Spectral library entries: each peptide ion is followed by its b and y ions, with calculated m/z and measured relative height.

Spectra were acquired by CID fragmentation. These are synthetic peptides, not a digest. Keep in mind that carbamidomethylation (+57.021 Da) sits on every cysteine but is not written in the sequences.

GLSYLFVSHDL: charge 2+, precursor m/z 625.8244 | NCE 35
247.129 90 y2
258.145 20 b3
384.188 140 y3
421.208 20 b4
471.220 310 y4
534.292 170 b5
540.772 60 y9^2
560.277 100 b10^2
570.288 310 y5
597.314 999 y10^2
681.361 130 b6
717.357 420 y6
780.429 190 b7
830.441 190 y7
867.461 130 b8
993.504 70 y8
1004.520 250 b9
1080.536 120 y9
1119.547 120 b10

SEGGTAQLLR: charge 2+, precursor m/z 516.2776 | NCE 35
175.119 100 y1
217.082 350 b2
274.103 50 b3
288.203 170 y2
331.125 30 b4
379.730 20 y7^2
401.287 180 y3
408.240 100 y8^2
432.173 80 b5
472.762 20 y9^2
503.210 40 b6
529.346 200 y4
600.383 350 y5
631.268 40 b7
701.430 120 y6
744.352 80 b8
758.452 110 y7
815.473 999 y8
857.436 100 b9

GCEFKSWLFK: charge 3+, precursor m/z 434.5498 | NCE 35
147.113 10 y1
218.059 160 b2
294.181 30 y2
311.636 10 b5^2
340.692 30 y5^2
347.102 50 b3
355.152 10 b6^2
404.739 60 y6^2
407.265 110 y3
448.192 20 b7^2
478.274 240 y7^2
494.170 20 b4
504.734 20 b8^2
542.795 999 y8^2
578.268 20 b9^2
593.345 40 y4
622.265 40 b5
680.377 40 y5